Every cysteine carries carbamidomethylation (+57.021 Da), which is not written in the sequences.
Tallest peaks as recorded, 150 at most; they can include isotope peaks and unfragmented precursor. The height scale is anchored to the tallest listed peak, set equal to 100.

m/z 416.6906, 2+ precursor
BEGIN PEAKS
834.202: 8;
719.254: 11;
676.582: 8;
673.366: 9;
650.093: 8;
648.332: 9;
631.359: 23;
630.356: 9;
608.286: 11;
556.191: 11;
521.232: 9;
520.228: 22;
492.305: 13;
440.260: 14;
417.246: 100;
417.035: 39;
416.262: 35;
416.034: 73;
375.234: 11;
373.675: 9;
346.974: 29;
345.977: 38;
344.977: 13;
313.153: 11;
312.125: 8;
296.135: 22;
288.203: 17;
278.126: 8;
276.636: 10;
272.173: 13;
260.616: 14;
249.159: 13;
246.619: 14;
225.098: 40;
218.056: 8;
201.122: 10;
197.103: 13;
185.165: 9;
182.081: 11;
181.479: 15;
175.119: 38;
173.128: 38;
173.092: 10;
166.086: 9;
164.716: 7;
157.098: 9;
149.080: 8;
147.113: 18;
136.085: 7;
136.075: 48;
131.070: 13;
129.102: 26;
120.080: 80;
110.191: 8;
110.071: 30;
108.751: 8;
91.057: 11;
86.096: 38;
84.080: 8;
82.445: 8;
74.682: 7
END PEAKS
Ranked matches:
- SHSAHFF: fair
Annotated peaks: immonium H at 110.071, immonium F at 120.080, y1 at 166.086, a2 at 197.103, b2 at 225.098, b5++ at 260.616, HSA-H2O internal at 278.126, HSA internal at 296.135, b3 at 312.125, y2 at 313.153, b5 at 520.228, b5 13C at 521.232, y5 at 608.286

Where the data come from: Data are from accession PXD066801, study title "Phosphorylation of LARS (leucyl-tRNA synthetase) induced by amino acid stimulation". Source species: Homo sapiens. The sample: strain: HEK293T; material: cells; genotype: overexpression of FLAG-tagged LARS; extract: anti-FLAG affinity purification, in-gel digest of LARS band. Protease for the digest: trypsin. The data come from Orbitrap Eclipse.